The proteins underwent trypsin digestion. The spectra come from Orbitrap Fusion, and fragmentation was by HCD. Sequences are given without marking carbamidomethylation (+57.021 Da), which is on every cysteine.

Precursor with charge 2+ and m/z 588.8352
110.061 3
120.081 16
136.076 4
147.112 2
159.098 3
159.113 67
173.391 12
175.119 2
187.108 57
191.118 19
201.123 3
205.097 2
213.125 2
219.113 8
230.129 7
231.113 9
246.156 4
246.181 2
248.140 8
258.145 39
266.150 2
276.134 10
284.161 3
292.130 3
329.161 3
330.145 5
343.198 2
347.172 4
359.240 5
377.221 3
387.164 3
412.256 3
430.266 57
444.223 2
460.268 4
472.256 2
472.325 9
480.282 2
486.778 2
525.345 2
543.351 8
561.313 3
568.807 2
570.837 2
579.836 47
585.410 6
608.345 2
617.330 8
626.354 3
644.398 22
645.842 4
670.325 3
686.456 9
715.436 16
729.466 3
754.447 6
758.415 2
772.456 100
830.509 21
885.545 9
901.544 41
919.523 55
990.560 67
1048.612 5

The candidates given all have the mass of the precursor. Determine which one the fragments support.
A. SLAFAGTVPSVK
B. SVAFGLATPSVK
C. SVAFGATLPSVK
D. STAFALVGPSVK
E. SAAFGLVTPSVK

Candidate C. The counts of b and y ions that match are 4 for A, 10 for B, 12 for C, 3 for D and 3 for E.

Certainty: high, 99%
Annotated peaks: imm. F 120.081 | y1 147.112 | a2 159.113 | b2 187.108 | internal AF-CO 191.118 | internal FG 205.097 | internal AF 219.113 | y2 246.181 | b3 258.145 | internal PSV-H2O 266.150 | internal PSV 284.161 | internal GATL 343.198 | y4-H2O 412.256 | y4 430.266 | b5-H2O 444.223 | y9^2 460.268 | y10-H2O^2 486.778 | y5-H2O 525.345 | y5 543.351 | parent-H2O^2 579.836 | y6 644.398 | y7 715.436 | y8-H2O 754.447 | y8 772.456 | y9 919.523 | y10 990.560
Likely also present: QFAGSTILIAR (2+), giving y1 175.119 | y2 246.156 | b2 276.134 | b3 347.172 | y3 359.240 | y4 472.325 | y5 585.410 | y6 686.456 | y8 830.509 | y9 901.544 | y10 1048.612